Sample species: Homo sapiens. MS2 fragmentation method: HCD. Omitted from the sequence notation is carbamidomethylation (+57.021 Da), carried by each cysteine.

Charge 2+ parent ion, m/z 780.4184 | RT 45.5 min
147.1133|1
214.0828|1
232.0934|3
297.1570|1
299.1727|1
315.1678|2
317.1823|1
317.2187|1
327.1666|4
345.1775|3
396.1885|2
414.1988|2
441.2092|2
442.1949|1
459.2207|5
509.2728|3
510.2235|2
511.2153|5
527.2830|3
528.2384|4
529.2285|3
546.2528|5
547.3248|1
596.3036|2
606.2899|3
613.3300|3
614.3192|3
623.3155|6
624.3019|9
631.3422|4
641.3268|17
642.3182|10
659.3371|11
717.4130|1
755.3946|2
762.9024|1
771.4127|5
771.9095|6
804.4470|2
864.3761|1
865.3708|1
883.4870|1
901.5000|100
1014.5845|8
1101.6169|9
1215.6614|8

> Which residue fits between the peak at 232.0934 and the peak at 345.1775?
Peak-to-peak difference 113.0841; matches leucine or isoleucine (L/I), residue mass 113.0841.

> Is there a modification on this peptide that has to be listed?
No, none.

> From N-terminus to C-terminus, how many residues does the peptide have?
16 amino acid residues.

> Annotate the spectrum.
147.11: y1, 317.22: y3, 717.41: y7, 804.45: y8, 901.50: y9, 1014.58: y10, 1101.62: y11, 1215.66: y12, 232.09: b3, 345.18: b4, 459.22: b5, 546.25: b6, 659.34: b7, 883.49: y9-H2O, 214.08: b3-H2O, 327.17: b4-H2O, 441.21: b5-H2O, 442.19: b5-NH3, 528.24: b6-H2O, 529.23: b6-NH3, 641.33: b7-H2O, 317.18: a4, 631.34: a7, 771.41: precursor-H2O²⁺, 771.91: precursor-NH3²⁺, 297.16: SLN-H2O internal, 315.17: SLN internal

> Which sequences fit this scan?
SGSLNSIPSGLTEAVK (prob. 0.99)

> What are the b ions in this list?
b3, b4, b5, b6 and b7.

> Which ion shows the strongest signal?
m/z 901.5000 is due to y9, that is, the last 9 residues (PSGLTEAVK), charge 1+.

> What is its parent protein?
Toll-like receptor 2 (TLR2, O60603), residues 40 to 55.